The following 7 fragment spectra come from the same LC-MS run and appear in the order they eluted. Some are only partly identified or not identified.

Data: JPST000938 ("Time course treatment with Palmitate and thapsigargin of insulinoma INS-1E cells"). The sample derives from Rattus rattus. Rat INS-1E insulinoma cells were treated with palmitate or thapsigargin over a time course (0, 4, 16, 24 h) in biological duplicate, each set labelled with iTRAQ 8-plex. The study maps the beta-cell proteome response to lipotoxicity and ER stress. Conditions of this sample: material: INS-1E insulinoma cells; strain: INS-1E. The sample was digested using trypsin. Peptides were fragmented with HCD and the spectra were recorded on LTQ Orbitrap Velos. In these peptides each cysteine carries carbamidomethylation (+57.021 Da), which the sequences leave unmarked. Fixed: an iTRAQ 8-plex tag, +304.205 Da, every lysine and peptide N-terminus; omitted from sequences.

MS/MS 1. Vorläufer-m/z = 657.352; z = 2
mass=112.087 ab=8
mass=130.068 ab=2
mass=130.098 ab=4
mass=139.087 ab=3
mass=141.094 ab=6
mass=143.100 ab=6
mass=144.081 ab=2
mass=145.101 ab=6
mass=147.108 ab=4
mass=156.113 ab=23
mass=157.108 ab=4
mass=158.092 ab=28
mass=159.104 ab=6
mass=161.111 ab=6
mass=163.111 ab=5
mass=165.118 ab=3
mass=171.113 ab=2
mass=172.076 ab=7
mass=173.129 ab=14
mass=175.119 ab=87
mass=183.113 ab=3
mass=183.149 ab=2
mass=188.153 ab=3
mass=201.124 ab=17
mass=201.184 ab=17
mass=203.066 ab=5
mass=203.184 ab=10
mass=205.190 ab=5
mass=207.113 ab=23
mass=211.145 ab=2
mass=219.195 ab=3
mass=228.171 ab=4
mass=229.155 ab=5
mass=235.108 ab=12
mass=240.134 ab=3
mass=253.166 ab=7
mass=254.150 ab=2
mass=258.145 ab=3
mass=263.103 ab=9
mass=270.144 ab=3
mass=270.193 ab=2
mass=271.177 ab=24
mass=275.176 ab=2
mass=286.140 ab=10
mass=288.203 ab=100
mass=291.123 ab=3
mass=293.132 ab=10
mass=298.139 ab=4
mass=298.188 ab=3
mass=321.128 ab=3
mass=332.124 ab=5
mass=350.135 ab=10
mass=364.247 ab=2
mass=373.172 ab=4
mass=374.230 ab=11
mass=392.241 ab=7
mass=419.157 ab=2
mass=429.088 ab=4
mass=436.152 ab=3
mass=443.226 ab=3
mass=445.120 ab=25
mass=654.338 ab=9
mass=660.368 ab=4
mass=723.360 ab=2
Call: SFDSLGDLR (prob. 99%)
Identified fragments: {"y1": 175.12, "y2": 288.20, "y6": 660.37, "b1": 392.24, "b3": 654.34, "y1-H2O": 157.11, "y1-NH3": 158.09, "y2-H2O": 270.19, "y2-NH3": 271.18, "y4-NH3": 443.23, "b4-H2O": 723.36, "a1": 364.25, "LG internal": 171.11, "SL-CO internal": 173.13, "SL-H2O internal": 183.11, "SL internal": 201.12, "DS internal": 203.07, "FD-CO internal": 235.11, "SLG-H2O internal": 240.13, "SLG internal": 258.15, "FD internal": 263.10, "LGD internal": 286.14, "FDS-H2O internal": 332.12, "FDS internal": 350.14, "DSLG internal": 373.17, "imm. R-NH3": 112.09}

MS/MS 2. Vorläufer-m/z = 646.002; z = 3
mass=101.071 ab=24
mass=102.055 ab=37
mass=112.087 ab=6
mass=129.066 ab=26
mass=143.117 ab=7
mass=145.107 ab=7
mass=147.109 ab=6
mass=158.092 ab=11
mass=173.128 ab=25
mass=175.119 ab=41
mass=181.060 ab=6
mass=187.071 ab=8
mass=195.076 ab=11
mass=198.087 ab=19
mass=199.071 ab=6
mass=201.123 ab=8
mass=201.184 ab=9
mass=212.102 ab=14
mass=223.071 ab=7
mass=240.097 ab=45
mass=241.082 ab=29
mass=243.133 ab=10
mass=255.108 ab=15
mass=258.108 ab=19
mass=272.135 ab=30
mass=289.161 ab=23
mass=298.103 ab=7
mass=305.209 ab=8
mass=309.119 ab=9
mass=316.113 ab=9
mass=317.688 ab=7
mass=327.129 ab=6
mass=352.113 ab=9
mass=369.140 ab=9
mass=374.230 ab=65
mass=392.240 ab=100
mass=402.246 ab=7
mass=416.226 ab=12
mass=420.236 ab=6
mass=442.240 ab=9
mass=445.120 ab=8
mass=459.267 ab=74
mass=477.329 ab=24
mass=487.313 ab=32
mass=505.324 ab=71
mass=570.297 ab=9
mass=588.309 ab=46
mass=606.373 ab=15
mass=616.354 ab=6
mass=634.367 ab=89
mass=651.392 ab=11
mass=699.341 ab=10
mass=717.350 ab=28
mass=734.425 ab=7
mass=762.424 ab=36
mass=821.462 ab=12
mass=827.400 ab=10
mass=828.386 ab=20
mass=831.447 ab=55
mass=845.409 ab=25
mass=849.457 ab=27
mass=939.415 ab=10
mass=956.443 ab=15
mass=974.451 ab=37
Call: SIEQSIEQEEGLNR (prob. 99%)
Identified fragments: {"y1": 175.12, "y2": 289.16, "y3": 402.25, "y4": 459.27, "y5": 588.31, "y6": 717.35, "y7": 845.41, "y8": 974.45, "b1": 392.24, "b2": 505.32, "b3": 634.37, "b4": 762.42, "b5": 849.46, "y1-NH3": 158.09, "y2-NH3": 272.14, "y4-NH3": 442.24, "y5-H2O": 570.30, "y6-H2O": 699.34, "y7-H2O": 827.40, "y7-NH3": 828.39, "y8-H2O": 956.44, "b2-H2O": 487.31, "b3-H2O": 616.35, "b5-H2O": 831.45, "a2": 477.33, "a3": 606.37, "a4": 734.43, "a5": 821.46, "SI-CO internal": 173.13, "EG internal": 187.07, "SI internal": 201.12, "EQ-H2O internal": 240.10, "IE internal": 243.13, "EQ internal": 258.11, "EEG-H2O internal": 298.10, "EEG internal": 316.11, "imm. Q": 101.07, "imm. E": 102.06, "imm. R-NH3": 112.09, "cleaved tag": 305.21}

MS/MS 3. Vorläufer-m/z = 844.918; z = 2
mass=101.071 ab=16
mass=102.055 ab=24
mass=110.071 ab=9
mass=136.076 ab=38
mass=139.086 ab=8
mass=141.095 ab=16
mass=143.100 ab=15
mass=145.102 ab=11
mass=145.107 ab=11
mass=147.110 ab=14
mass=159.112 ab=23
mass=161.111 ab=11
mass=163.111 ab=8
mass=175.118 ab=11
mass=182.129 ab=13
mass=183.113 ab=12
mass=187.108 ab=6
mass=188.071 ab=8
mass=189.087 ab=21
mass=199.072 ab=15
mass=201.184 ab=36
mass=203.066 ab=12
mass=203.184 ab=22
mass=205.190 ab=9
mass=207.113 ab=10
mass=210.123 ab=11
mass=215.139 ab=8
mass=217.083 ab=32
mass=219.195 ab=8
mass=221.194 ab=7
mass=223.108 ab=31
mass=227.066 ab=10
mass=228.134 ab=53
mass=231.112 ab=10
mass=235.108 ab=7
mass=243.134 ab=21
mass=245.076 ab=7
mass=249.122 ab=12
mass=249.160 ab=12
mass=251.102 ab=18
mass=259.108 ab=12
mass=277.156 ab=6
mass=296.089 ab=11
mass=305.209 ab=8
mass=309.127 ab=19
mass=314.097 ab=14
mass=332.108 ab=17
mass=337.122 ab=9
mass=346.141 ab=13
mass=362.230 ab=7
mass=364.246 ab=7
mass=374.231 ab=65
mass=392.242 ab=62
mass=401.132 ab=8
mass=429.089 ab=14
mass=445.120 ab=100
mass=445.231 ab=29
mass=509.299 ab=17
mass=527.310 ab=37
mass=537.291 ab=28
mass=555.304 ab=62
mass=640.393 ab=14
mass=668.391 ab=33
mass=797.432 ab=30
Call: no confident match

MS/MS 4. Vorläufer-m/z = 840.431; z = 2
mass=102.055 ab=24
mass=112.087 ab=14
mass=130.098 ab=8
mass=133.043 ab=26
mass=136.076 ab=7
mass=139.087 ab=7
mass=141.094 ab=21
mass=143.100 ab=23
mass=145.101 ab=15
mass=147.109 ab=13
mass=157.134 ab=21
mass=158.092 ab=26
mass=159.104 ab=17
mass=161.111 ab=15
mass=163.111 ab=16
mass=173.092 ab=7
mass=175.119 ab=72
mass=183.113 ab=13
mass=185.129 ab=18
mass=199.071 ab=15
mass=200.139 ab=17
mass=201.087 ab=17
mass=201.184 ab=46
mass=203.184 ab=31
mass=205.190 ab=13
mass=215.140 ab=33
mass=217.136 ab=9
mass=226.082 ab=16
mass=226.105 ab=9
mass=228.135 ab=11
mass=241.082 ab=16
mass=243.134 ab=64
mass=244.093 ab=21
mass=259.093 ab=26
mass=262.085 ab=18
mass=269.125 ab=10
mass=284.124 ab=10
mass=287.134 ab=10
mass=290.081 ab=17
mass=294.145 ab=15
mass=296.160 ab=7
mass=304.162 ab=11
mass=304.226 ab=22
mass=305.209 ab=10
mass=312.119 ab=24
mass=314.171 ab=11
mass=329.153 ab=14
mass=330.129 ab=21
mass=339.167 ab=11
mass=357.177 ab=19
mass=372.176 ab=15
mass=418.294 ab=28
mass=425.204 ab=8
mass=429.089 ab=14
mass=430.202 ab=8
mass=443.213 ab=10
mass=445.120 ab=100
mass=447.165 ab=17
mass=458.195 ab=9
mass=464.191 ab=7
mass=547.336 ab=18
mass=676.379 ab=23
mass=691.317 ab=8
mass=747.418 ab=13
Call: LEEALENLCER (prob. 99%)
Identified fragments: {"y1": 175.12, "y2": 304.16, "y3": 464.19, "y5": 691.32, "b1": 418.29, "b2": 547.34, "b3": 676.38, "b4": 747.42, "y1-NH3": 158.09, "y2-NH3": 287.13, "y3-NH3": 447.17, "imm. E": 102.06, "imm. R-NH3": 112.09, "imm. C(cam)": 133.04, "cleaved tag": 305.21}

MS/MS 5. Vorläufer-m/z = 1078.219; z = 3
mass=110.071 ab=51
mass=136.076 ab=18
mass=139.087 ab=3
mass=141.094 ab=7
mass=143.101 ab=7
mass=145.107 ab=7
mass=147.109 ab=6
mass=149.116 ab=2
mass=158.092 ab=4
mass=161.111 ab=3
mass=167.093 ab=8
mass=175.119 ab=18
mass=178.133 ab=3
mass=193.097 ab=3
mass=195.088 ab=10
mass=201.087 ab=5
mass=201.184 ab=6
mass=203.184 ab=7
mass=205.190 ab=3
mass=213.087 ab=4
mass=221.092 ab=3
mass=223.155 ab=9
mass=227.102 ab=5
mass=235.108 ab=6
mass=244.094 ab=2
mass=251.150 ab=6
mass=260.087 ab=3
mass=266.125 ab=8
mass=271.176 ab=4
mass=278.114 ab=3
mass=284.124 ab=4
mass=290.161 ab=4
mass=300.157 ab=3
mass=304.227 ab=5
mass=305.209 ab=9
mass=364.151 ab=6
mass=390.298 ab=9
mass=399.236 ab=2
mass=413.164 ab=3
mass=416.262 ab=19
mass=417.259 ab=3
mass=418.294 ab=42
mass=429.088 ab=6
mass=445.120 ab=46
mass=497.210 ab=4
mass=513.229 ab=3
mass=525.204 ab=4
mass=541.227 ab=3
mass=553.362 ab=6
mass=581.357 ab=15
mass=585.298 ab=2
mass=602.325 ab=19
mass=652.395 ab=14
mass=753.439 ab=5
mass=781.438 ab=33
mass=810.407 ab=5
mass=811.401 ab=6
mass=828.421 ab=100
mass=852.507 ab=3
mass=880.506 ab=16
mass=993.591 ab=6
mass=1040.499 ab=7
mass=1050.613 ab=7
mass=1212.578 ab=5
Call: IYAEVLGYGLSGDAGHITAPDPEGEGALR (prob. 90%)
Identified fragments: {"y1": 175.12, "y4": 416.26, "y6": 602.33, "y8": 828.42, "y10": 1040.50, "y12": 1212.58, "b1": 418.29, "b2": 581.36, "b3": 652.40, "b4": 781.44, "b5": 880.51, "b6": 993.59, "b7": 1050.61, "y1-NH3": 158.09, "y2-NH3": 271.18, "y4-NH3": 399.24, "y6-NH3": 585.30, "y8-H2O": 810.41, "y8-NH3": 811.40, "a1": 390.30, "a2": 553.36, "a4": 753.44, "a5": 852.51, "GH-CO internal": 167.09, "GY-CO internal": 193.10, "GH internal": 195.09, "AE internal": 201.09, "PD internal": 213.09, "GY internal": 221.09, "HI-CO internal": 223.16, "PE internal": 227.10, "YA internal": 235.11, "GDA internal": 244.09, "HI internal": 251.15, "SGD internal": 260.09, "AGH internal": 266.13, "GYG internal": 278.11, "APD internal": 284.12, "AEV internal": 300.16, "YAE internal": 364.15, "PEGE internal": 413.16, "PEGEGA internal": 541.23, "imm. H": 110.07, "imm. Y": 136.08, "cleaved tag": 305.21, "y4 iso1": 417.26}

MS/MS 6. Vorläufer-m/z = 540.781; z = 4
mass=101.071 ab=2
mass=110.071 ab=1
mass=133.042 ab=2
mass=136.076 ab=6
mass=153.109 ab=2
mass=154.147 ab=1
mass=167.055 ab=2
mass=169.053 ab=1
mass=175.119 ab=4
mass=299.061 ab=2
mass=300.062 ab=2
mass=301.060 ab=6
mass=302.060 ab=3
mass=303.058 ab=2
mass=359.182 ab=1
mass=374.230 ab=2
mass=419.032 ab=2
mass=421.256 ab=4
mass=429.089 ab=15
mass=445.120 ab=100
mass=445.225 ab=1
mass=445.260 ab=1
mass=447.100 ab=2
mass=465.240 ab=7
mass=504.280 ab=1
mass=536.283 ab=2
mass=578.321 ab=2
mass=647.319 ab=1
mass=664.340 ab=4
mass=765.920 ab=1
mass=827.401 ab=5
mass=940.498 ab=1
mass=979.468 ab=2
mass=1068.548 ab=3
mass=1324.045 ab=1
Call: CITGDQLGALYQDFVR (prob. 99%)
Identified fragments: {"y1": 175.12, "y3": 421.26, "y4": 536.28, "y5": 664.34, "y6": 827.40, "y7": 940.50, "y9": 1068.55, "b1": 465.24, "b2": 578.32, "b6": 979.47, "y5-NH3": 647.32, "imm. Q": 101.07, "imm. C(cam)": 133.04, "imm. Y": 136.08}

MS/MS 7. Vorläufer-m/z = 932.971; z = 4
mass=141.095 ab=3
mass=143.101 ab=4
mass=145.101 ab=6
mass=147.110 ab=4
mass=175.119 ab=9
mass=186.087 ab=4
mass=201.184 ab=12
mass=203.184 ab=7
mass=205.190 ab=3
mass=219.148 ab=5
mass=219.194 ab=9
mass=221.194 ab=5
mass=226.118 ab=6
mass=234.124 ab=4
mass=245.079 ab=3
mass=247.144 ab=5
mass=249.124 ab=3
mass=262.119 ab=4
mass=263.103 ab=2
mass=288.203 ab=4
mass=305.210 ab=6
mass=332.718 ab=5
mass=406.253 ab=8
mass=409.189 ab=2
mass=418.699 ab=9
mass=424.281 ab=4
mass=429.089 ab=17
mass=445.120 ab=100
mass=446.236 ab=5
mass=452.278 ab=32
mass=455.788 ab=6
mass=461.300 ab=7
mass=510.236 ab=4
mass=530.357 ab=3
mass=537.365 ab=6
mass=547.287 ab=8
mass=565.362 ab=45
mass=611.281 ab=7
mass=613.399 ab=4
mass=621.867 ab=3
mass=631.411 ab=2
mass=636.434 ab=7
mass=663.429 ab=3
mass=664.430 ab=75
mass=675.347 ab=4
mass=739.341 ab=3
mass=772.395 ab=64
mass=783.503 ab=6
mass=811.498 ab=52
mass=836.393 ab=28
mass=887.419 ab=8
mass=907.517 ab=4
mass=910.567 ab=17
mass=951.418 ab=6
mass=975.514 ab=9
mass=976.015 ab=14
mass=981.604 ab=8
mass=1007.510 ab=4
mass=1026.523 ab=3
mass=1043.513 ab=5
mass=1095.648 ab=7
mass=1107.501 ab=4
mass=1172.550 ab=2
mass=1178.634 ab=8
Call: FLVFVANFDENDPKTFEGVDPQTTSM(ox)R (prob. 99%)
Identified fragments: {"y1": 175.12, "y3": 409.19, "y4": 510.24, "y5": 611.28, "y6": 739.34, "y7": 836.39, "y7²⁺": 418.70, "y8": 951.42, "y10": 1107.50, "y15²⁺": 1007.51, "b1": 452.28, "b2": 565.36, "b3": 664.43, "b4": 811.50, "b5": 910.57, "b6": 981.60, "b7": 1095.65, "y4-CH4SO": 446.24, "y5-CH4SO": 547.29, "y6-CH4SO": 675.35, "y7-CH4SO": 772.40, "y8-CH4SO": 887.42, "y10-CH4SO": 1043.51, "y11-CH4SO": 1172.55, "y15-CH4SO²⁺": 975.51, "a1": 424.28, "a2": 537.37, "a3": 636.43, "a4": 783.50, "AN internal": 186.09, "VF-CO internal": 219.15, "PQ internal": 226.12, "NF-CO internal": 234.12, "DE internal": 245.08, "VF internal": 247.14, "TF internal": 249.12, "NF internal": 262.12, "FD internal": 263.10, "PK internal": 530.36, "PKT-H2O internal": 613.40, "PKT internal": 631.41, "PKTFE internal": 907.52, "cleaved tag": 305.21, "y15-CH4SO²⁺ iso1": 976.02}